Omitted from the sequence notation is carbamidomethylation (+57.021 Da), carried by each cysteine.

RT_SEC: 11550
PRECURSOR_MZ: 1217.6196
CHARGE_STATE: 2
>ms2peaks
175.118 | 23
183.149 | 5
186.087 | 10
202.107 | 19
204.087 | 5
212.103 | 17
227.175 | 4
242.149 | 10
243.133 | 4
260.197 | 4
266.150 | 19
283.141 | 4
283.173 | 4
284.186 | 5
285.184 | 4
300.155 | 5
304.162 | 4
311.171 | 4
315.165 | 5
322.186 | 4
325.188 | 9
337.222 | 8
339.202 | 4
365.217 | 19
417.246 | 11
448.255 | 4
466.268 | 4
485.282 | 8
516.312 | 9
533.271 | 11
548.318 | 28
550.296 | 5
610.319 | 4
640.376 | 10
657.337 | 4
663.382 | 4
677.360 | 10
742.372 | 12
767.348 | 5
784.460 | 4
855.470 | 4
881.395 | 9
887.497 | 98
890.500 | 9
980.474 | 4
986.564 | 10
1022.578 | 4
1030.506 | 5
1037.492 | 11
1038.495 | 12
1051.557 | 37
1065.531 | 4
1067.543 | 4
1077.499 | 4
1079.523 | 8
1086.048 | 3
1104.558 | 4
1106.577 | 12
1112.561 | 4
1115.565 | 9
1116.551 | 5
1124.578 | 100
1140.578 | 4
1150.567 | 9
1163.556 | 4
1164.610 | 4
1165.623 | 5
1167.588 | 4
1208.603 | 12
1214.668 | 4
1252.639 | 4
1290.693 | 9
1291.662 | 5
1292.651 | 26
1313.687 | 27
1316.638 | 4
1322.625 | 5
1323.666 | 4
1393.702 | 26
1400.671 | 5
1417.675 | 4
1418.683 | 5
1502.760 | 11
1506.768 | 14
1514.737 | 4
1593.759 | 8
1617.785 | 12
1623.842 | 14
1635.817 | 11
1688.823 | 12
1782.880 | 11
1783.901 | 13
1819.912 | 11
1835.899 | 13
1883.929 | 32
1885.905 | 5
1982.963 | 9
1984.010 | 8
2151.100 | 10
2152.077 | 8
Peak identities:
  175.12 y1
  304.16 y2
  417.25 y3
  516.31 y4
  663.38 y5
  890.50 y7
  1106.58 y9
  1292.65 y11
  1393.70 y12
  1506.77 y13
  1635.82 y14
  1782.88 y15
  1883.93 y16
  2151.10 y19
  1124.58 y20++
  186.09 b2
  283.14 b3
  550.30 b6
  1617.79 y14-H2O
  1067.54 y19-NH3++
  1115.57 y20-H2O++
  533.27 b6-NH3
  1208.60 p-NH3++
  266.15 PPA internal
  365.22 PPAV internal
  466.27 PPAVT internal
Top hit: ANPPAVTFELTGETDNIFVIER isolated at M+1
Confidence: fairly confident
Next best: nothing close
Modifications: none
Formula: C109H169N27O36
Order not fixed by the main ion series: A1-N2, P4-V6, G12-E13, T14-D15, N16-I17

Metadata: Species sampled: Homo sapiens. Conditions of this sample: material: colon mucosal biopsy (sigmoid colon); clinical group: healthy; treatment: snap frozen; time: 0 min before stabilization; method: label-free nanoLC-MS/MS, Q Exactive Plus, positive HCD. Proteolysis was carried out with trypsin. Fragmentation = HCD.